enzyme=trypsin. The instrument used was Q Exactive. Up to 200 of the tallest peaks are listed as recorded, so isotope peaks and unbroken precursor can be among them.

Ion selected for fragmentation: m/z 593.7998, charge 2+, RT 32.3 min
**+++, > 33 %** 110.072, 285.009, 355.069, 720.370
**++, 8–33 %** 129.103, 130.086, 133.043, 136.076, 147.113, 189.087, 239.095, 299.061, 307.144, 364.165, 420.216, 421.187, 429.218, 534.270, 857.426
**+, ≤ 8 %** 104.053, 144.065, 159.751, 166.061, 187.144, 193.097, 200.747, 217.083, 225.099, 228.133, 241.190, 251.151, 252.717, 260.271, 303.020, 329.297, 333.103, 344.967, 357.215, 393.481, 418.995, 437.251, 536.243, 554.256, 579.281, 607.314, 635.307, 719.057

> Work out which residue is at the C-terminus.
Lysine (K).

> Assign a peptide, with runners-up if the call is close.
DTIHSVLGGC[+57.0215]K (confidence 99%)

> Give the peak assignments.
110.072 = imm(H), 129.103 = y_1-H2O, 130.086 = y_1-NH3, 133.043 = imm(C(cam)), 147.113 = y_1, 189.087 = a_2, 217.083 = b_2, 225.099 = int. HS, 228.133 = int. LGG, 251.151 = int. IH, 307.144 = y_2, 357.215 = int. SVLG, 364.165 = y_3, 420.216 = y_8-H2O++, 421.187 = y_4, 429.218 = y_8++, 437.251 = int. IHSV, 534.270 = y_5, 536.243 = b_5-H2O, 554.256 = b_5, 720.370 = y_7, 857.426 = y_8

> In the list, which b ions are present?
b2 and b5.

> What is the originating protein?
Transketolase (tkt, S6A4J8, Treponema pedis), residues 627 to 637.

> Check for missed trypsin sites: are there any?
None.

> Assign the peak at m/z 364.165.
The peak at m/z 364.165 belongs to y_3, i.e. the last 3 residues (GCK), charge 1+.